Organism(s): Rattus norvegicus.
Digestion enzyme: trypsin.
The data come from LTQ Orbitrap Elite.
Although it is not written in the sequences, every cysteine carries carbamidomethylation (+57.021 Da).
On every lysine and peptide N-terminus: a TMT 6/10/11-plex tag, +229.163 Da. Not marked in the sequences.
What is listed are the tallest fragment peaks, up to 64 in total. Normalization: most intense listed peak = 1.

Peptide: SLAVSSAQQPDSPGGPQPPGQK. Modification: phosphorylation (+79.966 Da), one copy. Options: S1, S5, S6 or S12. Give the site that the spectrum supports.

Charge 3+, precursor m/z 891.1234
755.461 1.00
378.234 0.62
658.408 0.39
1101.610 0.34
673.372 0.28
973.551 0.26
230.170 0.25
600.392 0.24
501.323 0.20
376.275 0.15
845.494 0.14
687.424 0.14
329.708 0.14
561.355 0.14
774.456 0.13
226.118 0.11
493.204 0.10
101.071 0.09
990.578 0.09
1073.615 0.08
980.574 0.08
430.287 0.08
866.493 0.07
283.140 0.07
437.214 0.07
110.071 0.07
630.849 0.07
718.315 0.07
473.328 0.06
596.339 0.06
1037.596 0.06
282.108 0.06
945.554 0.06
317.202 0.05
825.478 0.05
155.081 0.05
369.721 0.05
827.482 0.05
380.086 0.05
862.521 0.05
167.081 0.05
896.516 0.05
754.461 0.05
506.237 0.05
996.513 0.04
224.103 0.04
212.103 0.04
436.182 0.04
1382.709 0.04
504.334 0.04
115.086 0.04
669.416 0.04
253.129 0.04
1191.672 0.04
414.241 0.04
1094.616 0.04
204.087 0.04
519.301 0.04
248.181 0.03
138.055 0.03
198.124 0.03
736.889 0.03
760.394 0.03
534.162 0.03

SLAVSSAQQPDS(+79.97)PGGPQPPGQK, with S12 as the site. Putting the modification on S12 matches b7+ at 845.494, b8+ at 973.551 and b9+ at 1101.610; putting it on S6 does not. Looking at b7+ at 845.494, b8+ at 973.551 and b9+ at 1101.610, the match is with S12, not with S5. The site that agrees with b4+ at 600.392, b8+ at 973.551 and b9+ at 1101.610 is S12 and not S1.

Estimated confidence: 99%
Annotation: y1+ (376.275), y2+ (504.334), y3+ (561.355), y4+ (658.408), y4++ (329.708), y5+ (755.461), y5++ (378.234), y7+ (980.574), y8+ (1037.596), y8++ (519.301), y9+ (1094.616), y10+ (1191.672), y10++ (596.339), b1+ (317.202), b2+ (430.287), b3+ (501.323), b4+ (600.392), b5+ (687.424), b6+ (774.456), b7+ (845.494), b8+ (973.551), b9+ (1101.610), y5-NH3++ (369.721), y6-NH3+ (866.493), y11-H3PO4++ (630.849), y13-H3PO4++ (736.889), b5-H2O+ (669.416), b7-H2O+ (827.482), b12-H3PO4+ (1382.709), a3+ (473.328), a8+ (945.554), a9+ (1073.615), internal PG (155.081), internal QP-CO (198.124), internal PGG (212.103), internal QP (226.118), internal GPQ (283.140), internal PDS(+79.97) (380.086), internal PGGPQ (437.214), internal PDS(+79.97)PG (534.162), immonium Q (101.071), tag ion (230.170)